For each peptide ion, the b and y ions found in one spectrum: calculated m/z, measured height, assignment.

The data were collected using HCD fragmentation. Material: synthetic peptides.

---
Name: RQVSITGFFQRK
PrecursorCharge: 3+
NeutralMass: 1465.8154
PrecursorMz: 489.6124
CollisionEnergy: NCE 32
moz: [147.113,236.137,285.167,289.674,303.214,343.203,363.208,384.235,391.719,431.272,442.243,471.267,578.341,584.352,685.399,725.409,742.421,782.431,883.478,889.489]
i: [50.0,18.7,17.2,11.6,5.6,8.0,13.9,24.5,12.8,28.7,9.7,100.0,67.6,58.7,6.9,23.1,31.4,55.1,34.4,5.3]
assignment: ["y1","b4 2+","b2","y4 2+","y2","b6 2+","y5 2+","b3","y6 2+","y3","y7 2+","b4","y4","b5","b6","y5","b7","y6","y7","b8"]

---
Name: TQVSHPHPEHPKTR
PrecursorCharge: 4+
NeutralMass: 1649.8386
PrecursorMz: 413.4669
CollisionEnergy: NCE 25
moz: [230.114,251.161,276.167,319.690,329.182,366.865,394.196,404.262,412.551,432.738,441.562,474.585,517.271,549.794,553.273,575.773,638.373,661.839,864.469]
i: [27.0,29.7,2.6,5.4,2.3,28.0,33.0,4.6,15.5,26.0,23.1,100.0,13.1,35.6,3.8,4.1,4.7,6.2,9.8]
assignment: ["b2","y4 2+","y2","y5 2+","b3","y9 3+","b7 2+","y3","y10 3+","y7 2+","y11 3+","y12 3+","y13 3+","y9 2+","b5","b10 2+","y5","y11 2+","y7"]

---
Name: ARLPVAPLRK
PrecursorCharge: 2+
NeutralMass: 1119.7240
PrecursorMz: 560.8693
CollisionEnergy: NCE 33
moz: [147.113,228.146,341.230,390.758,487.817,513.351,608.388,780.509,818.525,893.593]
i: [41.1,36.0,34.3,24.3,51.3,30.1,44.5,100.0,39.2,88.4]
assignment: ["y1","b2","b3","y7 2+","b9 2+","y4","b6","y7","b8","y8"]

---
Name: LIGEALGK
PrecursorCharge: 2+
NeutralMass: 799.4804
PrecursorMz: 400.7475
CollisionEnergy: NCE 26
moz: [147.113,204.134,227.175,317.218,344.205,388.255,484.277,517.298,574.320,687.404]
i: [2.7,13.5,11.0,6.4,2.1,9.5,1.0,1.7,100.0,21.4]
assignment: ["y1","y2","b2","y3","y7 2+","y4","b5","y5","y6","y7"]

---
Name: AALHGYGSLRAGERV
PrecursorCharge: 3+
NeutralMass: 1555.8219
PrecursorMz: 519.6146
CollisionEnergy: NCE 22
moz: [143.081,256.166,274.187,393.224,444.257,450.246,472.767,513.778,531.289,554.299,582.810,642.328,651.339,707.881]
i: [4.7,4.6,1.9,23.7,2.1,3.9,6.9,2.3,2.6,12.6,100.0,2.6,54.5,11.9]
assignment: ["b2","b3","y2","b4","y8 2+","b5","y9 2+","b10 2+","y5","y10 2+","y11 2+","b13 2+","y12 2+","y13 2+"]

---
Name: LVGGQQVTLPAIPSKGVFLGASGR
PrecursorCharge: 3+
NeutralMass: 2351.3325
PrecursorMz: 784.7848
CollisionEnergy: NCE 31
moz: [175.119,213.160,232.140,270.181,319.172,327.203,390.210,447.231,455.261,496.288,539.804,560.315,583.320,588.330,644.872,680.391,707.383,728.917,783.436,806.452,835.983,863.473,885.517,896.520,949.547,991.568,1013.576,1042.087,1064.610,1070.597,1078.600,1175.653,1288.737,1359.774,1456.827,1569.911,1670.959]
i: [9.4,33.7,1.8,7.4,3.5,4.9,2.0,17.4,9.0,12.5,4.5,9.7,13.2,86.3,10.0,2.1,22.1,100.0,7.1,5.8,52.7,31.3,31.2,10.9,20.6,5.2,3.0,3.4,5.2,31.9,6.2,89.5,2.9,3.8,35.2,3.5,3.1]
assignment: ["y1","b2","y2","b3","y3","b4","y4","y5","b5","y10 2+","y11 2+","y6","b6","y12 2+","y13 2+","y14 2+","y7","y15 2+","b8","y8","y17 2+","y9","y18 2+","b9","y19 2+","y10","y20 2+","y21 2+","b11","y22 2+","y11","y12","y13","y14","y15","y16","y17"]

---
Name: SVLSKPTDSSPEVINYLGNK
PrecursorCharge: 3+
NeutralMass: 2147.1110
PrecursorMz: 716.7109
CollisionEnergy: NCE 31
moz: [147.113,187.108,216.134,261.156,300.192,318.177,354.687,387.224,414.727,431.261,458.243,460.764,501.759,515.319,550.285,573.811,594.325,614.806,664.341,708.367,713.419,718.357,817.407,821.452,828.446,859.436,881.455,915.478,915.978,920.520,924.971,981.513,1001.510,1002.510,1049.563,1146.615,1228.606,1233.647,1320.679,1327.674,1536.754,1633.807]
i: [8.9,77.5,32.1,13.0,15.7,53.3,0.8,17.2,0.9,35.7,1.6,0.8,1.7,5.4,1.0,100.0,33.0,8.8,3.6,82.9,1.2,1.1,17.4,85.2,11.1,2.5,5.9,8.9,1.5,60.2,5.7,18.1,2.3,41.9,28.7,46.9,20.6,2.8,3.9,7.4,1.3,7.5]
assignment: ["y1","b2","y4 2+","y2","b3","y3","y6 2+","b4","b8 2+","y4","b9 2+","y8 2+","b10 2+","b5","b11 2+","y10 2+","y5","b12 2+","b13 2+","y6","b7","y13 2+","y15 2+","y7","b8","b16 2+","y16 2+","b9","b17 2+","y8","y17 2+","y18 2+","b19 2+","b10","y9","y10","b12","y11","y12","b13","y14","y15"]

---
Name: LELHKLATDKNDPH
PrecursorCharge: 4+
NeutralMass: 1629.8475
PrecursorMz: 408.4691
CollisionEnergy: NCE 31
moz: [156.077,243.134,253.130,305.651,363.164,368.156,413.688,425.886,449.207,453.774,463.581,482.199,493.277,505.749,569.796,575.335,610.294,621.372,638.326,725.321,759.389,826.369,897.406,1010.490]
i: [100.0,8.6,44.6,2.3,0.8,2.4,2.6,8.7,3.6,7.2,5.7,5.8,1.7,2.0,7.0,2.1,1.8,2.4,3.9,1.9,1.5,1.5,0.9,1.0]
assignment: ["y1","b2","y2","y5 2+","y6 2+","y3","y7 2+","y11 3+","y8 2+","b8 2+","y12 3+","y4","b4","y9 2+","y10 2+","b10 2+","y5","b5","y11 2+","y6","y13 2+","y7","y8","y9"]